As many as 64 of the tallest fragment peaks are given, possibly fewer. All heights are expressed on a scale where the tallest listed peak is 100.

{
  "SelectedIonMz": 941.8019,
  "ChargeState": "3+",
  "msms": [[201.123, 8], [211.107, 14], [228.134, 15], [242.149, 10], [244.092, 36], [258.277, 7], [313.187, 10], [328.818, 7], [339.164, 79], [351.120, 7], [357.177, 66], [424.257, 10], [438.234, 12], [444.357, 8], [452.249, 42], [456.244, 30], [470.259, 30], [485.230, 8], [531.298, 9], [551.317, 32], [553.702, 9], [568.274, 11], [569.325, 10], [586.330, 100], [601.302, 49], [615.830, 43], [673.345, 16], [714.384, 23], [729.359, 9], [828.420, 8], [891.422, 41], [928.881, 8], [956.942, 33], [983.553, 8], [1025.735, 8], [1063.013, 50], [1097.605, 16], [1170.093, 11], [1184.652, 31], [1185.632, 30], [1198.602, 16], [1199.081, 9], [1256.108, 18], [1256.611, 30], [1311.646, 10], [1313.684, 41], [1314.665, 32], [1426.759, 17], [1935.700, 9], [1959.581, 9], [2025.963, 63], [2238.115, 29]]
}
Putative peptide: AIQDGTIVLMGTYDDGATKLNDEARR 0.90
PTMs: none | Elemental formula: C118H195N35O43S | Theoretical neutral mass: 2822.3869 Da | Intensity explained: 39% | Bond coverage: 11 of 25 | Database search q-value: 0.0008 | Protein: Protein FAM3C (FAM3C, Q92520) | Residues: 138-163 | Stretches of unproven order: A1-Q3, G11-D14, G16-D22, E23-R26
Ions assigned: {"internal DGA": 244.092, "b3": 313.187, "internal IQD": 357.177, "b5": 485.230, "y4": 531.298, "b6-H2O": 568.274, "y11 2+": 615.830, "y12 2+": 673.345, "y16 2+": 891.422, "y17 2+": 956.942, "y19 2+": 1063.013, "y21 2+": 1170.093, "y22 2+": 1198.602, "y23 2+": 1256.108, "y23 2+ iso1": 1256.611, "y18": 2025.963, "y20": 2238.115}

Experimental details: organism=Homo sapiens. Sample conditions: material: cerebrospinal fluid. The protease used was trypsin. Mass spectrometer used: Q Exactive. The software merged each recognised isotope cluster into one peak at charge 1.